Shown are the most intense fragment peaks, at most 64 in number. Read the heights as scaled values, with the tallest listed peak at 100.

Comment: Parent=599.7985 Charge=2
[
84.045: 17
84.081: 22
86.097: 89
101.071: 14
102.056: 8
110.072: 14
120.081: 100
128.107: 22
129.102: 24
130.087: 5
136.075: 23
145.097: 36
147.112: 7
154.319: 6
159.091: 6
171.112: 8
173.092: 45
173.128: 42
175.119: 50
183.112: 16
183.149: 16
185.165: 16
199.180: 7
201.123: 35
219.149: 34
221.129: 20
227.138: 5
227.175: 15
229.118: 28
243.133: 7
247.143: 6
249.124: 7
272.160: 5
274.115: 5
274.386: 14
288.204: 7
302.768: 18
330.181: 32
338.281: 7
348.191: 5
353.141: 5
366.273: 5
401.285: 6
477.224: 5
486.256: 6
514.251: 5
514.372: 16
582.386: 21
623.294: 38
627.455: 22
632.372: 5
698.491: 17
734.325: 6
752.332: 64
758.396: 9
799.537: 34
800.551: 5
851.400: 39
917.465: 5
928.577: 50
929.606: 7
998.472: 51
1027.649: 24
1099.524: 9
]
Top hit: VTFVEFWDR (high)
Molecular formula: C58H79N13O15; Precursor error: +0.5 ppm; Explained intensity: 40%; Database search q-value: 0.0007; Protein: Tetraspanin (Tsp42Ea, Q7K1I4); Position in protein: 179-187; Taxon: Drosophila melanogaster; Order not fixed by the main ion series: F6-D8
What each peak is: immonium E-18 = 84.05 | immonium E = 102.06 | immonium F = 120.08 | immonium W = 159.09 | a2 = 173.13 | y1 = 175.12 | b2-18 = 183.11 | b2 = 201.12 | b3-18 = 330.18 | b3 = 348.19 | y4 = 623.29 | y5-18 = 734.33 | y5 = 752.33 | y6 = 851.40 | y7 = 998.47 | y8 = 1099.52
Probably mixed in: TAVETAILLLR, charge 2, m/z 600.37; its peaks: b2 = 173.09 | b3 = 272.16 | y2 = 288.20 | y3 = 401.29 | y4 = 514.37 | y5 = 627.46 | y6 = 698.49 | y7 = 799.54 | y8 = 928.58 | y9 = 1027.65

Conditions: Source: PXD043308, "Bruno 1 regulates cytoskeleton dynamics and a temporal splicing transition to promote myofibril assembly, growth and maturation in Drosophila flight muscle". The sample under study is from Drosophila melanogaster. Experimental condition: material: flight muscle. Digestion was done with trypsin. Acquired on Q Exactive HF with HCD.